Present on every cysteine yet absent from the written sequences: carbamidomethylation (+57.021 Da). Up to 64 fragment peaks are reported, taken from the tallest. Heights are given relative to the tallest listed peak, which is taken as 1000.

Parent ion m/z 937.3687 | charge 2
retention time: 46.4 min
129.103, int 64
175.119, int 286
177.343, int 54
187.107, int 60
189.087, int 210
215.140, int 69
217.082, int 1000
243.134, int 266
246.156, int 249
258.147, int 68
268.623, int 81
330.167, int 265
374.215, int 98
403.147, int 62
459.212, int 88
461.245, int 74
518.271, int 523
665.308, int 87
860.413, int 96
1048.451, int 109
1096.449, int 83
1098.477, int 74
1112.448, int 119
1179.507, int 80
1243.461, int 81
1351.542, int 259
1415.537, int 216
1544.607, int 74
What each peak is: y1 +R = 175.119 | y2 +A = 246.156 | y3 +Q = 374.215 | y4 +S = 461.245 | y5 +G = 518.271 | y6 +M(ox) = 665.308 | y10 = 1096.449 | y13 +GDM(ox) = 1415.537 | b2 +SE = 217.082 | b3 +I = 330.167 | b4 +E = 459.212 | y13-CH4SO = 1351.542 | a2 = 189.087 | internal-EI-CO = 215.140 | internal-EI = 243.134
ID: SEIEGDM(ox)GDMQM(ox)GSQAR (40%); SEIEGDMGDM(ox)QM(ox)GSQAR (40%); SEIEGDM(ox)GDM(ox)QMGSQAR (20%)

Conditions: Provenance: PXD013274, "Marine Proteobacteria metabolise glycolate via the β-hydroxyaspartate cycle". Origin (species): Paracoccus denitrificans PD1222. Experimental condition: strain: PD1222; material: cells; time: mid-exponential phase; extract: SDS lysate, tryptic peptides (SP3). The digesting enzyme was trypsin. The instrument in this experiment was Q Exactive.